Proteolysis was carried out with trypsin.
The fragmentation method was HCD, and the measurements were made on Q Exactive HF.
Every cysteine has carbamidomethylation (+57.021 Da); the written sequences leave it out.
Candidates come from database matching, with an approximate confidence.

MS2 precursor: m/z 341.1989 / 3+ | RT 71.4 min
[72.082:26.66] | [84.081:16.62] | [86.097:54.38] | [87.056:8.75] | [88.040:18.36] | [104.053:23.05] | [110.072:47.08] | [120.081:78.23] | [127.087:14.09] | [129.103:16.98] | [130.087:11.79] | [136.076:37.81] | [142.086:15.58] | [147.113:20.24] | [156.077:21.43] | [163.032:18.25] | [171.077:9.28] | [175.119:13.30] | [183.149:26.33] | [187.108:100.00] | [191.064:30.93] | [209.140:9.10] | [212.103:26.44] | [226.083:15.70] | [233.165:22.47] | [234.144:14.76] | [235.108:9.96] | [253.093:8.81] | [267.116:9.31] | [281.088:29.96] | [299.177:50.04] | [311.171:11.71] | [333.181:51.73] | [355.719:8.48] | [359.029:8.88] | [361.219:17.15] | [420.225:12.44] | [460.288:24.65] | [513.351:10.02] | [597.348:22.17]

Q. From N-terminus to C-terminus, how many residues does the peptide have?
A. It contains 9 residues.

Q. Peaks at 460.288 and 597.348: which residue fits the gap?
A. That is a gap of 137.060, so it matches histidine (H) (residue mass 137.059).

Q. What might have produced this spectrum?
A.
  DVPLHVSVR	confident

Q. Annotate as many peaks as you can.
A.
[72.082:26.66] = imm(V) | [84.081:16.62] = ? | [86.097:54.38] = imm(L/I) | [87.056:8.75] = ? | [88.040:18.36] = a1 | [104.053:23.05] = ? | [110.072:47.08] = imm(H) | [120.081:78.23] = ? | [127.087:14.09] = ? | [129.103:16.98] = ? | [130.087:11.79] = ? | [136.076:37.81] = ? | [142.086:15.58] = ? | [147.113:20.24] = ? | [156.077:21.43] = ? | [163.032:18.25] = ? | [171.077:9.28] = ? | [175.119:13.30] = y1 | [183.149:26.33] = ? | [187.108:100.00] = a2 | [191.064:30.93] = ? | [209.140:9.10] = ? | [212.103:26.44] = ? | [226.083:15.70] = ? | [233.165:22.47] = ? | [234.144:14.76] = ? | [235.108:9.96] = ? | [253.093:8.81] = ? | [267.116:9.31] = ? | [281.088:29.96] = ? | [299.177:50.04] = y5 2+ | [311.171:11.71] = ? | [333.181:51.73] = ? | [355.719:8.48] = y6 2+ | [359.029:8.88] = ? | [361.219:17.15] = y3 | [420.225:12.44] = ? | [460.288:24.65] = y4 | [513.351:10.02] = ? | [597.348:22.17] = y5

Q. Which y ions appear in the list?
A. y1, y3, y4, y5 and y6.

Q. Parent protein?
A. 32 kDa beta-galactoside-binding lectin (lec-1, P36573, Caenorhabditis elegans), residues 55 to 63; the same sequence is also encoded elsewhere (other genes: 1).